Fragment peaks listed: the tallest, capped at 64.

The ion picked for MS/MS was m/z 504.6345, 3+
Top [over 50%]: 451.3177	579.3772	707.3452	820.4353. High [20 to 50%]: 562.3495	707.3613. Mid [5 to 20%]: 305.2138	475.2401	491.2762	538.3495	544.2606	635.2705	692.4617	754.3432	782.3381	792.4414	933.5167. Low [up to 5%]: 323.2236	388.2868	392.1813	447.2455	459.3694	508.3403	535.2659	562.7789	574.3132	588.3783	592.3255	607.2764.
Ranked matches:
* [TMTpro]-GETDLIQK[TMTpro] 99%
Formula: C54[13C]14H116N12[15N]4O21; Theoretical neutral mass: 1510.8852 Da; Error: -2.3 ppm; Share of listed intensity explained: 76%; Bonds covered: 6 of 7; Protein: Leucine-rich PPR motif-containing protein, mitochondrial (LRPPRC, P42704); Protein's organism: Homo sapiens; Residues the ladder does not order: G1-E2
Marked peaks:
m/z 451.3177: y1
m/z 579.3772: y2
m/z 692.4617: y3
m/z 491.2762: b2
m/z 592.3255: b3
m/z 707.3452: b4
m/z 820.4353: b5
m/z 933.5167: b6
m/z 562.3495: y2-17
m/z 574.3132: b3-18
m/z 792.4414: a5
m/z 305.2138: intact tag

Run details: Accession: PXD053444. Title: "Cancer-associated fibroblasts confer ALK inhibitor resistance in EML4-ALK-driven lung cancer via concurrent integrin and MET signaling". The biological source of the sample is Homo sapiens. Urea lysis, reduction/alkylation, Lys-C digestion, TMTpro 16-plex labelling, pooling, high-pH reversed-phase fractionation into 24 concatenated fractions; nanoLC C18 120-min gradient, Q Exactive HF-X, top-20 DDA. The sample: run type: fraction series; extract: whole proteome (no phospho-enrichment); tmt channels: vehicle (DMSO) or ALK inhibitor (AL1), monoculture or coculture with fibroblasts, 4 replicates each; fraction: 11.